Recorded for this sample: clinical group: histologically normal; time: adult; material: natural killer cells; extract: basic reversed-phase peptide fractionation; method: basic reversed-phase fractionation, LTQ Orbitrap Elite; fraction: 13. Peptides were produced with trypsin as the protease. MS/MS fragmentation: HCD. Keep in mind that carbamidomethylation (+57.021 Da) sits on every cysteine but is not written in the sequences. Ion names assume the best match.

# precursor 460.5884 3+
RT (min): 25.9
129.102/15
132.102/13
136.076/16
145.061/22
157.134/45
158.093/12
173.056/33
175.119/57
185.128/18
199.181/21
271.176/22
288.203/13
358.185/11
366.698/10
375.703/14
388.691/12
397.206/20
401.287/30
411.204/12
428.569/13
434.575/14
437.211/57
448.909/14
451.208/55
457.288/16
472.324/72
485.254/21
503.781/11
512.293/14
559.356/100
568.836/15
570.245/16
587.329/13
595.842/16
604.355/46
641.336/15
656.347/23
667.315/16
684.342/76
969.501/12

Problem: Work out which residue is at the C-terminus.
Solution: R, that is, arginine.

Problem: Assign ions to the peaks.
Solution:
  175.119 y1
  288.203 y2
  401.287 y3
  472.324 y4
  559.356 y5
  512.293 y9^2
  568.836 y10^2
  604.355 y11^2
  173.056 b1
  684.342 b6
  411.204 b7^2
  158.093 y1-NH3
  271.176 y2-NH3
  503.781 y9-NH3^2
  595.842 y11-NH3^2
  667.315 b6-NH3
  145.061 a1
  656.347 a6
  157.134 int AL-CO
  185.128 int AL

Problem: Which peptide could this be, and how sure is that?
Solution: [+43.0058]-EALRGNHSALLR, probability 0.99

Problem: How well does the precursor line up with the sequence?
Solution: The error is +0.3 ppm relative to the theoretical m/z of 460.5883.